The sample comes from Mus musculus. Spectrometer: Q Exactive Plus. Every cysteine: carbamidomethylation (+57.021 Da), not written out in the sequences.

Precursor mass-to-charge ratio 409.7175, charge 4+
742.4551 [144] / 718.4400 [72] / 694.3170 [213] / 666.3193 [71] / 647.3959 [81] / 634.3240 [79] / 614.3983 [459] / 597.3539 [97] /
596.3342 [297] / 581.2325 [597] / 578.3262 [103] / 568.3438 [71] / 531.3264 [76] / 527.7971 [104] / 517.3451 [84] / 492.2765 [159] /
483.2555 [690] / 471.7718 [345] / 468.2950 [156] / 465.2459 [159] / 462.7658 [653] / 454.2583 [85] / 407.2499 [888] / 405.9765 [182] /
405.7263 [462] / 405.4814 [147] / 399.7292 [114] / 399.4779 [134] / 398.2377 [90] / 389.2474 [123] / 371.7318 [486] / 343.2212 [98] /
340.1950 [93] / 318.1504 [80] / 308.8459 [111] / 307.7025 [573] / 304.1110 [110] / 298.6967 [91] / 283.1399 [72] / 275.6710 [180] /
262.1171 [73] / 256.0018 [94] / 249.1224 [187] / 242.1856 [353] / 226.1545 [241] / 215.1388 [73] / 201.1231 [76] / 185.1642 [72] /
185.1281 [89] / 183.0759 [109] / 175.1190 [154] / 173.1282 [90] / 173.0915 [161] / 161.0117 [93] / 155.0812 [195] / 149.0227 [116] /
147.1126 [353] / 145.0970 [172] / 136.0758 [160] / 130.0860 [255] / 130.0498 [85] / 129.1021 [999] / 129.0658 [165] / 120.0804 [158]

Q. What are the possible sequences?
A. KLS[Phospho]GDLEAGAPKNKK, high, 99%

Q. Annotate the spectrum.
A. 129.0658: int AG | 129.1021: y1-H2O | 130.0860: y1-NH3 | 147.1126: y1 | 226.1545: int PK | 242.1856: b2 | 307.7025: y5++ | 340.1950: int PKN | 343.2212: y6++ | 371.7318: y7++ | 389.2474: y3 | 407.2499: y8++ | 462.7658: y9-H2O++ | 468.2950: int PKNK | 471.7718: y9++ | 483.2555: b5-H3PO4 | 517.3451: y4 | 581.2325: b5 | 596.3342: b6-H3PO4 | 614.3983: y5 | 666.3193: a6 | 694.3170: b6 | 742.4551: y7

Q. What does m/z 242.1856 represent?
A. At m/z 242.1856: b2, corresponding to the first 2 residues (KL), charge 1+.

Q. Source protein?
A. Treacle protein (Tcof1, O08784), residues 1189 to 1203.

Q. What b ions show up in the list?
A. b2, b5 and b6.

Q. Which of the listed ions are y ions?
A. y1, y3, y4, y5, y6, y7, y8 and y9.